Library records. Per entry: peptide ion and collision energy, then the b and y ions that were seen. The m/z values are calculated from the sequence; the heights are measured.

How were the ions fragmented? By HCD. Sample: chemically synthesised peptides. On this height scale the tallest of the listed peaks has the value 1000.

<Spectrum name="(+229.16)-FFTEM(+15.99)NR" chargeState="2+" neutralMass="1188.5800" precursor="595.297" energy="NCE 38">
<mz>175.119 289.162 377.239 436.197 524.307 565.240 625.355 666.288 754.397 813.356 901.433 1015.476</mz>
<intensity>1000 380 890 100 560 20 460 30 810 50 30 20</intensity>
<ann>"y1" "y2" "b1" "y3" "b2" "y4" "b3" "y5" "b4" "y6" "b5" "b6"</ann>
</Spectrum>

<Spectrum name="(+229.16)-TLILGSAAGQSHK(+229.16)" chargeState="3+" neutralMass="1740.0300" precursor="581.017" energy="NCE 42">
<mz>257.171 300.687 331.218 376.276 393.227 428.746 444.302 513.335 557.386 600.367 670.470 727.492 785.447 814.524 856.484 885.561 956.598 1013.619 1184.658</mz>
<intensity>270 140 150 1000 60 40 390 290 610 270 190 200 110 160 40 70 40 40 20</intensity>
<ann>"y2 2+" "y3 2+" "b1" "y1" "y5 2+" "y6 2+" "b2" "y2" "b3" "y3" "b4" "b5" "y5" "b6" "y6" "b7" "b8" "b9" "y10"</ann>
</Spectrum>

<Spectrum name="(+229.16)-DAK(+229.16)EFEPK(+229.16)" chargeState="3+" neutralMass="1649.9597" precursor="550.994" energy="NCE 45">
<mz>345.197 376.276 387.250 416.234 451.771 473.328 525.305 589.827 602.371 618.374 638.353 653.892 749.440 878.482 902.535 1049.603 1178.646</mz>
<intensity>340 250 50 170 230 1000 120 160 100 100 40 170 200 50 60 30 30</intensity>
<ann>"b1" "y1" "b3 2+" "b2" "b4 2+" "y2" "b5 2+" "b6 2+" "y3" "y6 2+" "b7 2+" "y7 2+" "y4" "y5" "b4" "b5" "b6"</ann>
</Spectrum>

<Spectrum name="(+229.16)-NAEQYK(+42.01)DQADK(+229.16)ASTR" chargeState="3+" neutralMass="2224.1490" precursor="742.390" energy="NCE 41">
<mz>175.119 276.167 344.213 363.199 396.250 415.250 434.236 453.764 489.283 544.293 553.312 610.825 672.351 695.878 791.494 835.415 906.521 941.479 977.558 1005.520 1026.026 1105.616 1120.547 1220.643 1248.606 1390.749</mz>
<intensity>700 130 750 160 790 520 210 80 60 1000 400 40 810 30 250 310 70 40 100 100 80 100 210 90 50 50</intensity>
<ann>"y1" "y2" "b1" "y3" "y5 2+" "b2" "y4" "y6 2+" "y7 2+" "b3" "y8 2+" "y9 2+" "b4" "y10 2+" "y5" "b5" "y6" "y14 2+" "y7" "b6" "b14 2+" "y8" "b7" "y9" "b8" "y10"</ann>
</Spectrum>

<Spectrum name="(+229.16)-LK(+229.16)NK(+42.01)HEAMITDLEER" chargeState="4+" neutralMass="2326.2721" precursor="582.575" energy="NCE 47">
<mz>175.119 304.162 328.892 343.254 350.760 374.578 407.781 417.592 433.204 441.271 492.834 546.288 561.363 625.885 661.315 661.403 700.512 726.924 762.363 814.555 875.447 984.661 1006.487 1077.525</mz>
<intensity>430 430 60 60 70 340 330 670 110 240 1000 530 430 350 110 130 20 10 260 40 100 30 60 40</intensity>
<ann>"y1" "y2" "b4 3+" "b1" "b2 2+" "b5 3+" "b3 2+" "b6 3+" "y3" "b7 3+" "b4 2+" "y4" "b5 2+" "b6 2+" "y5" "b7 2+" "b2" "b8 2+" "y6" "b3" "y7" "b4" "y8" "y9"</ann>
</Spectrum>

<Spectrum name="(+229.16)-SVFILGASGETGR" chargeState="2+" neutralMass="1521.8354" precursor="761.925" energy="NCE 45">
<mz>175.119 232.140 317.202 333.188 416.271 462.231 519.252 563.339 606.284 676.423 677.321 734.343 789.507 846.529 847.427 917.566 960.511 1107.579 1206.648</mz>
<intensity>400 120 1000 300 730 30 80 930 60 450 40 140 100 120 120 30 50 60 20</intensity>
<ann>"y1" "y2" "b1" "y3" "b2" "y4" "y5" "b3" "y6" "b4" "y7" "y8" "b5" "b6" "y9" "b7" "y10" "y11" "y12"</ann>
</Spectrum>

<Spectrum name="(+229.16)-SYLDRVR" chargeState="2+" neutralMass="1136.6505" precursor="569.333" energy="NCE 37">
<mz>175.119 274.187 317.202 430.288 432.742 480.266 482.277 545.315 593.350 708.377 864.478</mz>
<intensity>380 330 210 550 290 230 420 80 150 1000 120</intensity>
<ann>"y1" "y2" "b1" "y3" "b5 2+" "b2" "b6 2+" "y4" "b3" "b4" "b5"</ann>
</Spectrum>